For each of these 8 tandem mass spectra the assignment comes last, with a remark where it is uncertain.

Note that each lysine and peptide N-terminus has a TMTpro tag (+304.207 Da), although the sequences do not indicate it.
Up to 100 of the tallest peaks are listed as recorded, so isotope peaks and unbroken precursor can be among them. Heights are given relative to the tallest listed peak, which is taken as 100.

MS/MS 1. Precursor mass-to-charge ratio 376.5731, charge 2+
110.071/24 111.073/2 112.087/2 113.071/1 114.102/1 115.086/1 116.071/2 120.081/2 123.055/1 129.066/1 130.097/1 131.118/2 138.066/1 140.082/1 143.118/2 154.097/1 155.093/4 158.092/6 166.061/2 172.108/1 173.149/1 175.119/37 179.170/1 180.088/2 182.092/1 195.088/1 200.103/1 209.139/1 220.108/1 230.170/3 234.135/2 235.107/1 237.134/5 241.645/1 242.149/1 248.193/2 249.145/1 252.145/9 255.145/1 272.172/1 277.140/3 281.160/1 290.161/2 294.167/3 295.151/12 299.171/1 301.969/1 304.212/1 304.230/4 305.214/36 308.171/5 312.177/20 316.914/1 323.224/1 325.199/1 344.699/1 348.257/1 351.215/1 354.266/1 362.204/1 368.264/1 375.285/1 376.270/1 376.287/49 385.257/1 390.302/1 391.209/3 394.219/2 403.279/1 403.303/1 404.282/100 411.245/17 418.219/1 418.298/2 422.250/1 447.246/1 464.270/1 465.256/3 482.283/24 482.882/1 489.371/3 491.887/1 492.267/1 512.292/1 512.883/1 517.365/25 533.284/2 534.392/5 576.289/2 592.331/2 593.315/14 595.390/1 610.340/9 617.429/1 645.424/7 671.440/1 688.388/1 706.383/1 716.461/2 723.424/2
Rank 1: none found

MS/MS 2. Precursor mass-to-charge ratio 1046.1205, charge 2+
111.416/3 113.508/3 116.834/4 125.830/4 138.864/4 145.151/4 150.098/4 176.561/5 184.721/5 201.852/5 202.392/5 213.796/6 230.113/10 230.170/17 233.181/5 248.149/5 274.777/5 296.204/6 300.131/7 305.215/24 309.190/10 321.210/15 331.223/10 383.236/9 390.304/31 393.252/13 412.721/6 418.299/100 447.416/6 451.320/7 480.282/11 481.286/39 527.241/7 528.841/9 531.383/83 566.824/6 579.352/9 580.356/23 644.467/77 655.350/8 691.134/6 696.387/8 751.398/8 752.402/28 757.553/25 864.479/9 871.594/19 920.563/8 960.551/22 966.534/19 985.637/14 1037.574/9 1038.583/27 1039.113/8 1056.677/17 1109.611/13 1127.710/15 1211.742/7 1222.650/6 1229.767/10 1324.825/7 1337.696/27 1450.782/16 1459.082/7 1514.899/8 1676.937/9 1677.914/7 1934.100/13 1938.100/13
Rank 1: no reliable match

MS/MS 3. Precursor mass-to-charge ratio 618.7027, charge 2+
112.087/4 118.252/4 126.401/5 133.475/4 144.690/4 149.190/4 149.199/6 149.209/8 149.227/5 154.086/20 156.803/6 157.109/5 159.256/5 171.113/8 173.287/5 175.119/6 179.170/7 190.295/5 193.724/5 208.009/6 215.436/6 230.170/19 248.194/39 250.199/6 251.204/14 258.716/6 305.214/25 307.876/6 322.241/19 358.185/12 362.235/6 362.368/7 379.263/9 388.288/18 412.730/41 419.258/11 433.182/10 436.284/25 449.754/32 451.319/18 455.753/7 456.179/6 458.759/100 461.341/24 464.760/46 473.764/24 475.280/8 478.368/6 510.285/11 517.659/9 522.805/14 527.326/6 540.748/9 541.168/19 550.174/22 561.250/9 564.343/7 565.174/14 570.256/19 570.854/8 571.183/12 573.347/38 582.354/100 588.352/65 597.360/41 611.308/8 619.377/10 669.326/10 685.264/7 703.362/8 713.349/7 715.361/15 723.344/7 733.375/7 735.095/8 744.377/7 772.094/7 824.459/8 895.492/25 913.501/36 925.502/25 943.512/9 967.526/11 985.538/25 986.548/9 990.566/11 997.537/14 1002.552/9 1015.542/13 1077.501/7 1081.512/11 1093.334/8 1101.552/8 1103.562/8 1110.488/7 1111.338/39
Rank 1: no reliable match

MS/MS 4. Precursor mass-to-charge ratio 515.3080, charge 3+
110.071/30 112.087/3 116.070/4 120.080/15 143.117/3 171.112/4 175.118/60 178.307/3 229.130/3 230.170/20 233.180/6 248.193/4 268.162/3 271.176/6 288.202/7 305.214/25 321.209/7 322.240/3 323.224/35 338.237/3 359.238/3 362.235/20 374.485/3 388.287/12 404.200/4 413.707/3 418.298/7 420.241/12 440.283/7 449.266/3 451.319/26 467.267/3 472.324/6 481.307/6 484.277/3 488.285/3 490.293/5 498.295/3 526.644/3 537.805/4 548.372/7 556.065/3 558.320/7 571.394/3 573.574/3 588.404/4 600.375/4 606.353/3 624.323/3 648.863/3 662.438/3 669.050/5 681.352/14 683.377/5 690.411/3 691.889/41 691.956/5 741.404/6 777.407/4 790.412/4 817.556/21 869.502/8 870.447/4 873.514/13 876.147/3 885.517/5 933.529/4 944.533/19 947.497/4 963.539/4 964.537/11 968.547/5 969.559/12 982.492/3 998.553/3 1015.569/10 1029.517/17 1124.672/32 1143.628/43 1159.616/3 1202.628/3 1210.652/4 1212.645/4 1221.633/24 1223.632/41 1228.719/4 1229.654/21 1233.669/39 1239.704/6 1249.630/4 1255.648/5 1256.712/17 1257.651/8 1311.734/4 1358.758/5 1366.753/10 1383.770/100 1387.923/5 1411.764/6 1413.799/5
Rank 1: not identified

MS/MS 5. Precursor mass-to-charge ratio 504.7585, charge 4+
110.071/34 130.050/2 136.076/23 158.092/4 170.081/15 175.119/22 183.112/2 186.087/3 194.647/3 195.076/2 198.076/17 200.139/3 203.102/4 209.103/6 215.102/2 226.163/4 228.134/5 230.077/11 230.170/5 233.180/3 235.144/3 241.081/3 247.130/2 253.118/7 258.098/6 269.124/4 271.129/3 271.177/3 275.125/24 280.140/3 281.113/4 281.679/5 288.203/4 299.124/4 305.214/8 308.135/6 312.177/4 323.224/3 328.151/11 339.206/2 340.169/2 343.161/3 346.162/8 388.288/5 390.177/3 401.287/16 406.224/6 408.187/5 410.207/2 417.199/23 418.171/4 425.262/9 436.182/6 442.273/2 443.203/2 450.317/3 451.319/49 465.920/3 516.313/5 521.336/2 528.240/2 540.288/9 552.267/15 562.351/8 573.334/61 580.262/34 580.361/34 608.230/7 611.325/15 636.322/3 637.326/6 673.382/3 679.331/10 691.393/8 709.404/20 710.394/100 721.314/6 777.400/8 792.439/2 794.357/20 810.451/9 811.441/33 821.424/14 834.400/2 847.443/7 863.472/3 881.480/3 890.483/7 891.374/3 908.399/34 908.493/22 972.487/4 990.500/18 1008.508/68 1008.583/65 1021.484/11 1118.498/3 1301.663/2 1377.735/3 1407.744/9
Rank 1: no confident match

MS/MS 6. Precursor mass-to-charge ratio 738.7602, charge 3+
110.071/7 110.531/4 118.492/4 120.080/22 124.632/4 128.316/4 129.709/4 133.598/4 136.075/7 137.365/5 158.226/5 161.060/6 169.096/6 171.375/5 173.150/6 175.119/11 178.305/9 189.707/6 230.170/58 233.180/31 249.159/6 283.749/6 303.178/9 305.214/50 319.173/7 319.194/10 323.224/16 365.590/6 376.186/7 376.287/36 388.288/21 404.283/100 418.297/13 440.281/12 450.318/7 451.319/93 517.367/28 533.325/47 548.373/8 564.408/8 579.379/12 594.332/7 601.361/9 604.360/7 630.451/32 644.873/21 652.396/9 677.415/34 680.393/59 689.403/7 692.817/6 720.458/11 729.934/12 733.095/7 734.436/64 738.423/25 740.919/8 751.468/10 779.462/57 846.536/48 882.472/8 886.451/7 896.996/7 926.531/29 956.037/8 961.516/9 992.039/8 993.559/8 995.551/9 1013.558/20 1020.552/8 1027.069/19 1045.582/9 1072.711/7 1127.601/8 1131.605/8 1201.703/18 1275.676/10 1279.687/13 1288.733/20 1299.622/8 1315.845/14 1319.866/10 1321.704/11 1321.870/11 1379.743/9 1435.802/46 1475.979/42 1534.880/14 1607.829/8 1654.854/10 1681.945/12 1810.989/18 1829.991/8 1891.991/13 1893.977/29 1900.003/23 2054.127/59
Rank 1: unassigned

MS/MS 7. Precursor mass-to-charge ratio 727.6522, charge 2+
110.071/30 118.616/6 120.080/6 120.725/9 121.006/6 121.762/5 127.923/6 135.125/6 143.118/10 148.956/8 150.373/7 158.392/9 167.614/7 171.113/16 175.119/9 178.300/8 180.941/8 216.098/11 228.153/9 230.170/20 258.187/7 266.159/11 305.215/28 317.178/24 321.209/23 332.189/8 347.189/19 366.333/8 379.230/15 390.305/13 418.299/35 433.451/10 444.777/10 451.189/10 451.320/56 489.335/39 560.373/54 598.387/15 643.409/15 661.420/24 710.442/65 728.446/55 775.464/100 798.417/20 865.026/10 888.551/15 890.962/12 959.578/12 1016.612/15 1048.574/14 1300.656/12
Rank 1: unidentified

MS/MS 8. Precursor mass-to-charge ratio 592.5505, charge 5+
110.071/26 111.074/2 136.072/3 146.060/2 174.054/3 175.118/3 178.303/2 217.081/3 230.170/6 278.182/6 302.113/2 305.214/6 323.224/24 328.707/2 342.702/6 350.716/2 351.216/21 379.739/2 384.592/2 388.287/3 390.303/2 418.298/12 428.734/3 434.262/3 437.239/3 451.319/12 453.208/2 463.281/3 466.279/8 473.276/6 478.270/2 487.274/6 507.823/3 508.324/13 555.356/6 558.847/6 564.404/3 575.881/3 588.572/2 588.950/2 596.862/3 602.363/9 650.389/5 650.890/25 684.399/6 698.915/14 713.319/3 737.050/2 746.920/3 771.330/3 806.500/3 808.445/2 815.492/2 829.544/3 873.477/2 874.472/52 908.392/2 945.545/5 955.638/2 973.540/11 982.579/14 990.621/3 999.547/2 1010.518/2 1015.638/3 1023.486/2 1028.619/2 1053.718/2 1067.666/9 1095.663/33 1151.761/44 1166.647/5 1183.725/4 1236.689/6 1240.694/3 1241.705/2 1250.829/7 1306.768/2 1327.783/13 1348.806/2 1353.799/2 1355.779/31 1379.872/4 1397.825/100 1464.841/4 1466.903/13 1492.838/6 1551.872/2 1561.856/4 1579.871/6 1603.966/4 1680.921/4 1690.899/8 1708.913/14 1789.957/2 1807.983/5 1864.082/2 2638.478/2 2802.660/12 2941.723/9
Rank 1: unknown

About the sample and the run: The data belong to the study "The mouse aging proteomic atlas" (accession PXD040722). Sample organism: Mus musculus. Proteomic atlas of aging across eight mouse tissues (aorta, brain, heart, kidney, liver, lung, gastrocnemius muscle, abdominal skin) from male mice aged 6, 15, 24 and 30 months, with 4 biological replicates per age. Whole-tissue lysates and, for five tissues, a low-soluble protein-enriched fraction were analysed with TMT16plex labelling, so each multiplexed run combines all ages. Enzyme: trypsin. Measurements were performed with Orbitrap Fusion Lumos as the instrument.